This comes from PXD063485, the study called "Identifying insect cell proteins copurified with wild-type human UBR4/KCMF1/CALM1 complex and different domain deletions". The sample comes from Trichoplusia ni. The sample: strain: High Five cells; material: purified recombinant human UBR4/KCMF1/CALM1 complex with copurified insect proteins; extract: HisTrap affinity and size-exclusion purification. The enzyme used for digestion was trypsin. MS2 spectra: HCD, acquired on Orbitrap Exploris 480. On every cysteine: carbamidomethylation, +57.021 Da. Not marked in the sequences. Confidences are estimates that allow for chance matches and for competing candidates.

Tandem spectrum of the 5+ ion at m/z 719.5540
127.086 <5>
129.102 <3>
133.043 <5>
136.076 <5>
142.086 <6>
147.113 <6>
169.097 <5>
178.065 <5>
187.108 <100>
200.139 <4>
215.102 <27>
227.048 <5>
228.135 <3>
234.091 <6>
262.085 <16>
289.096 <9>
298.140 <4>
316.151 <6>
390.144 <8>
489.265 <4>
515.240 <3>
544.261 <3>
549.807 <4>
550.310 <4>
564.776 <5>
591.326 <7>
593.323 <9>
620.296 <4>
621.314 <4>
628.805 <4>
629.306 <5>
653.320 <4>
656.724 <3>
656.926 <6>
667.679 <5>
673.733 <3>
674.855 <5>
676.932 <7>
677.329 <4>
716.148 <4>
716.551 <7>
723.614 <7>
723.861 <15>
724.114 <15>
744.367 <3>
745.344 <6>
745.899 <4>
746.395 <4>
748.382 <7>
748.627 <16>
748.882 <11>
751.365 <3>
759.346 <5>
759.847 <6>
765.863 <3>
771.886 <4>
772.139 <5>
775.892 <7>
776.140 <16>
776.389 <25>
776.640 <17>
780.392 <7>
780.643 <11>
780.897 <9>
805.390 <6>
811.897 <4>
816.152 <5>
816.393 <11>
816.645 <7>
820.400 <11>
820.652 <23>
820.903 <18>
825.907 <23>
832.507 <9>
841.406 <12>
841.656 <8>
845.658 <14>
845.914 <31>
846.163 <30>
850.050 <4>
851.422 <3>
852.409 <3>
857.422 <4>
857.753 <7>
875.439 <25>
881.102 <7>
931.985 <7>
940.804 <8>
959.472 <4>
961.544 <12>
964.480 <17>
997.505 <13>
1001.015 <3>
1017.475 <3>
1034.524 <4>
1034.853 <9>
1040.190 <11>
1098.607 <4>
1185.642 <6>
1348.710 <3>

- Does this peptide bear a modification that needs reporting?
  No.

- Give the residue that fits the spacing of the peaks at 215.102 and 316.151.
  The step is 101.049; threonine (T) has residue mass 101.048 and matches it.

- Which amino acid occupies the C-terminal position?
  K, that is, lysine.

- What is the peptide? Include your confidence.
  DVTCQVAYSRIEGDHIVCAAYSHELPRYGVK
Est. probability: 0.99

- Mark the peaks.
  129.10 (y1-H2O); 133.04 (imm(C(cam))); 136.08 (imm(Y)); 147.11 (y1); 187.11 (a2); 215.10 (b2); 298.14 (b3-H2O); 316.15 (b3); 390.14 (int TCQ); 549.81 (y9²⁺); 550.31 (y9²⁺ isotope); 593.32 (y10²⁺); 674.86 (y11²⁺); 716.15 (p-NH3⁵⁺); 745.90 (y13²⁺); 746.40 (y13²⁺ isotope); 825.91 (y14²⁺); 832.51 (y7); 875.44 (y15²⁺); 931.99 (y16²⁺); 940.80 (y24³⁺); 961.54 (y8); 964.48 (y25³⁺); 997.51 (y26³⁺); 1040.19 (y27³⁺); 1098.61 (y9); 1185.64 (y10); 1348.71 (y11)

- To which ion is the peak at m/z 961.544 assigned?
  Assignment for m/z 961.544: y8, i.e. the last 8 residues (ELPRYGVK), charge 1+.

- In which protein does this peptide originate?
  Large ribosomal subunit protein uL18 (LOC113492511, A0A7E5VBX4), residues 59 to 89.